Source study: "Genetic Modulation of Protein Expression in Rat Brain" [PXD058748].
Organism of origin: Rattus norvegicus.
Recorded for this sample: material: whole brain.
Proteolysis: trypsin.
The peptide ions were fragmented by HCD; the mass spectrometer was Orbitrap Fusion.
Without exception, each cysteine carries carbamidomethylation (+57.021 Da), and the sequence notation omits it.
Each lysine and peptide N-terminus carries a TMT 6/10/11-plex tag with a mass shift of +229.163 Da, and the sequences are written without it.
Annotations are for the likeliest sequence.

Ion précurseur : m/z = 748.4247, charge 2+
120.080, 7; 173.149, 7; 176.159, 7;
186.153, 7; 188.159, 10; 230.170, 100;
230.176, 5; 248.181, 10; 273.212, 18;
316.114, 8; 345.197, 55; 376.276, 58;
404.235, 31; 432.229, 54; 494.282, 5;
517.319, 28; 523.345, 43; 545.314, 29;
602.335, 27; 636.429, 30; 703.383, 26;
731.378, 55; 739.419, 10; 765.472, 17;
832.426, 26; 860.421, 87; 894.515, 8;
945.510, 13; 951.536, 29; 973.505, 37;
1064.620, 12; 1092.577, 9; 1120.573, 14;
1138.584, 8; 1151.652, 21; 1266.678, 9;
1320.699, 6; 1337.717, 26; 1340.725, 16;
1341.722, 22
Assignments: {"immonium F": 120.080, "intact tag": 230.170, "int(GEE)": 316.114, "b1": 345.197, "y1": 376.276, "a2": 404.235, "b2": 432.229, "a3": 517.319, "y2": 523.345, "b3": 545.314, "b4": 602.335, "y3": 636.429, "a5": 703.383, "b5": 731.378, "precursor-H2O^2+": 739.419, "y4": 765.472, "a6": 832.426, "b6": 860.421, "y5": 894.515, "a7": 945.510, "y6": 951.536, "b7": 973.505, "y7": 1064.620, "a8": 1092.577, "b8": 1120.573, "y8": 1151.652}
Rank 1: DSLGEELFK
Conf.: confident
Modified residues: only the fixed ones
Precursor mass error: +0.9 ppm
Share of listed intensity explained: 84%
Backbone bonds with an ion: 8 of 8
Neutral mass: 1494.835 Da
Order not fixed by the main ion series: none